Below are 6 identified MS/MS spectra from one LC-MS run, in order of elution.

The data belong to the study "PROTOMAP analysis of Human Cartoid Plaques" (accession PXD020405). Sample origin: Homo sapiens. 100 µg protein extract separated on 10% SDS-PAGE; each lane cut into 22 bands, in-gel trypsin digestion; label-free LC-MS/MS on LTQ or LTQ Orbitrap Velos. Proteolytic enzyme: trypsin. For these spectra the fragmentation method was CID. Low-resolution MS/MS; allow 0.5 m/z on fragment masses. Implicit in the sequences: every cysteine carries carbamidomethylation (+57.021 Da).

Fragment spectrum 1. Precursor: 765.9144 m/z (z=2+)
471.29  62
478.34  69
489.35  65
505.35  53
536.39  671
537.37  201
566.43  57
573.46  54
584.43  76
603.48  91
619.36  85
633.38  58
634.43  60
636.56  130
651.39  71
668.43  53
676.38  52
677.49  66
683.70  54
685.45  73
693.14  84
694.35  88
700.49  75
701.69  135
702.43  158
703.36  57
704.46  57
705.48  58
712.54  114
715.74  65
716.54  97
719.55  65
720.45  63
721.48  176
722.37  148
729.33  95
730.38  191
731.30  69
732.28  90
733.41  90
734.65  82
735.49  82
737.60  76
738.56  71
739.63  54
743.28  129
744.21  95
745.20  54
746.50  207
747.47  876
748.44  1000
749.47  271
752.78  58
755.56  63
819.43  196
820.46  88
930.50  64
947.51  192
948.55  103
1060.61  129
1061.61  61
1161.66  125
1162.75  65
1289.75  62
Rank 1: KLQTLQSENSNLR
Confidence in the match: confident, 99%
Chemical formula: C63H111N21O23
Order taken from the database: K1-L2, S10-R13
What each peak is: 489.35 y4, 566.43 b5-H2O, 584.43 b5, 603.48 y5, 636.56 y11-H2O++, 712.54 b6, 732.28 y6, 819.43 y7, 820.46 y7 M+1, 930.50 y8-NH3, 947.51 y8, 948.55 y8 M+1, 1060.61 y9, 1061.61 y9 M+1, 1161.66 y10, 1162.75 y10 M+1, 1289.75 y11

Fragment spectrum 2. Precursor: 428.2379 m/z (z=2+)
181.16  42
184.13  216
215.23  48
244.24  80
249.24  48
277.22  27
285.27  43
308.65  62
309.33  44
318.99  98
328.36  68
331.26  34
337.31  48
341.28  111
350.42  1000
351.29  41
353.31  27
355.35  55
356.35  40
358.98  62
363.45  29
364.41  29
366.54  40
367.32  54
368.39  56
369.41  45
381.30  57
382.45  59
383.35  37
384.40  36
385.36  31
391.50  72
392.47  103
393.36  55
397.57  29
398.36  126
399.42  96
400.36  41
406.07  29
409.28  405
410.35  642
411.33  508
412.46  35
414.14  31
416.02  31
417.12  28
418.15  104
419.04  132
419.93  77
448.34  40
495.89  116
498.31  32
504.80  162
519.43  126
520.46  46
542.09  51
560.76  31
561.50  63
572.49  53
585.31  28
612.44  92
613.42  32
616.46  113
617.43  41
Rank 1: KDRDPPK
Confidence in the match: probable, 85%
Chemical formula: C36H62N12O12
Order taken from the database: K1-D2, R3-D4, P5-K7
What each peak is: 341.28 y3, 498.31 b4-NH3, 612.44 y5, 613.42 y5 M+1

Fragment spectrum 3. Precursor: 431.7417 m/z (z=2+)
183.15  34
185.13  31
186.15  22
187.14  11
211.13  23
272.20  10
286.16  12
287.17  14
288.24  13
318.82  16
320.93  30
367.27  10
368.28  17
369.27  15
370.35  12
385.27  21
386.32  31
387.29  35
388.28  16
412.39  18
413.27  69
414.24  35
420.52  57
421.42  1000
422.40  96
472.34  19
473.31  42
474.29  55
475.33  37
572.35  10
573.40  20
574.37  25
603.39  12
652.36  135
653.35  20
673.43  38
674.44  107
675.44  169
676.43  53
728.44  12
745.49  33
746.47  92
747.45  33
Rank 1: WSNSKLK
Confidence in the match: probable, 90%
Chemical formula: C39H63N11O11
Order taken from the database: W1-K7
What each peak is: no ion series assigned

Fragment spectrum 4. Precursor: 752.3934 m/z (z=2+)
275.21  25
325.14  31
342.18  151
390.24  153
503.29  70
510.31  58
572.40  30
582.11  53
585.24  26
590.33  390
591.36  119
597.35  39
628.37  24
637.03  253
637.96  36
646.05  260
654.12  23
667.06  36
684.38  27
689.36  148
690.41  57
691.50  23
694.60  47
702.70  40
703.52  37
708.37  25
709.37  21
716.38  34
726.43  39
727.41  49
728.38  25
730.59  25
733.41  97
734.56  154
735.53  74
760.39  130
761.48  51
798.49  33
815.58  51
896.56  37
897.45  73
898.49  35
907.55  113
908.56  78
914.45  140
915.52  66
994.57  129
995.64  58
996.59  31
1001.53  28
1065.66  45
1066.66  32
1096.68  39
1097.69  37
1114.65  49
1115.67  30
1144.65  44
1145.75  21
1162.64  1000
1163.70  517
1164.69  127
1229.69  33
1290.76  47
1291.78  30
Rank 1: ELM[+15.9949]ILKEQNNQK
Confidence in the match: probable, 90%
Chemical formula: C63H110N18O22S
Order taken from the database: E1-M3, I4-K6, E7-N10, Q11-K12
What each peak is: 275.21 y2, 390.24 b3, 726.43 b6-H2O, 727.41 b6-NH3, 728.38 b6-NH3 M+1, 760.39 y6, 761.48 y6 M+1, 1096.68 y9-H2O, 1114.65 y9, 1229.69 b10

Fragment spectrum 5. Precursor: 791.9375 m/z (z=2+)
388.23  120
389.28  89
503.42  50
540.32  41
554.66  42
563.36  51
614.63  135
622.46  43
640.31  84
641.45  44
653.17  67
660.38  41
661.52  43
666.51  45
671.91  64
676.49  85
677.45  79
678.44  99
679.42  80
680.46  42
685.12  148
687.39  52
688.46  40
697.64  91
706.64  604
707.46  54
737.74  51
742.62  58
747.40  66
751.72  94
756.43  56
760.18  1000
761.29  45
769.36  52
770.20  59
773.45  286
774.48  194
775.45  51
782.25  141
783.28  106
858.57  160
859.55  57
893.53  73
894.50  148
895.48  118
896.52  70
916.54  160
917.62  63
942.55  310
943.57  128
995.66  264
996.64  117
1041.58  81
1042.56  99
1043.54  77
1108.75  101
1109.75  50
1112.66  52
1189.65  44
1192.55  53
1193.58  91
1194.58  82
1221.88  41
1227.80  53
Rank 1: TLM[+15.9949]ILHNQITGIGR
Confidence in the match: probable, 90%
Chemical formula: C68H119N21O20S
Order taken from the database: T1-L2, M3-I4, N7-I9, T10-R14
What each peak is: 503.42 y5, 685.12 y12++, 697.64 a6, 858.57 y8, 859.55 y8 M+1, 995.66 y9, 996.64 y9 M+1, 1108.75 y10, 1109.75 y10 M+1

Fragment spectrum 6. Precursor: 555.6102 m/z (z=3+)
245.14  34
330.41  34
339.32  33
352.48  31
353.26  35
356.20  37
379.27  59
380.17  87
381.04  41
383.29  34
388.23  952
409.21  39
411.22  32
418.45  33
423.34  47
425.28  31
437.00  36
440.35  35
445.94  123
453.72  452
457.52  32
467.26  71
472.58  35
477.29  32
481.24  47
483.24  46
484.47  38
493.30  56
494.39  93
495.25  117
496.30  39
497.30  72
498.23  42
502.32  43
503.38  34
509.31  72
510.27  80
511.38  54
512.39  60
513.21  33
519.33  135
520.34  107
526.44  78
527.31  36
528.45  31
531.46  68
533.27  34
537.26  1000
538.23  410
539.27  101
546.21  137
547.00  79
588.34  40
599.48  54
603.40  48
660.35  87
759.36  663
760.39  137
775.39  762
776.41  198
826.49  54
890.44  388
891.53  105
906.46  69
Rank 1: TM[+15.9949]LQIGVMPM[+15.9949]LNER
Confidence in the match: confident, 99%
Chemical formula: C69H121N19O22S3
Order taken from the database: T1-Q4, P9-R14
What each peak is: 380.17 b7++, 388.23 y6++, 445.94 b8++, 453.72 y7++, 494.39 b9++ or y8-H2O++, 588.34 y10++, 603.40 b5, 660.35 b6, 759.36 b7, 760.39 b7 M+1, 775.39 y6, 776.41 y6 M+1, 890.44 b8, 891.53 b8 M+1, 906.46 y7